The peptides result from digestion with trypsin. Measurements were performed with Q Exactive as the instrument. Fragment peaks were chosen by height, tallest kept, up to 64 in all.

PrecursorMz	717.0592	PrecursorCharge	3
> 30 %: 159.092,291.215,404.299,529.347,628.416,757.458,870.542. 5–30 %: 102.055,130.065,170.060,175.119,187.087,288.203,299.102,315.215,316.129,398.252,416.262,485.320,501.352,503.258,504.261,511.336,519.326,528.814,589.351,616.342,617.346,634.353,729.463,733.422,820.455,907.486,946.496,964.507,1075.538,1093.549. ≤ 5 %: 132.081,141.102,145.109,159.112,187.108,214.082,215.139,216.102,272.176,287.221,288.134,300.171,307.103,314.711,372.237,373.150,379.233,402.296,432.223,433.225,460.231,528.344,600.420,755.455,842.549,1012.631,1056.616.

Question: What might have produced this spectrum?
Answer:
* [iTRAQ4plex]-GLTLVELWEGSSVDDIK[iTRAQ4plex], 99%

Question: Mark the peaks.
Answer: 291.215 y1 | 404.299 y2 | 519.326 y3 | 634.353 y4 | 733.422 y5 | 820.455 y6 | 907.486 y7 | 964.507 y8 | 1093.549 y9 | 315.215 b2 | 416.262 b3 | 529.347 b4 | 628.416 b5 | 757.458 b6 | 870.542 b7 | 1056.616 b8 | 616.342 y4-H2O | 946.496 y8-H2O | 1075.538 y9-H2O | 398.252 b3-H2O | 511.336 b4-H2O | 287.221 a2 | 501.352 a4 | 600.420 a5 | 729.463 a6 | 842.549 a7 | 159.112 internal SV-CO | 187.108 internal SV | 215.139 internal LT | 272.176 internal LW-CO | 288.134 internal WE-CO | 300.171 internal LW | 316.129 internal WE | 373.150 internal WEG | 102.055 Imm-E | 159.092 Imm-W | 145.109 whole tag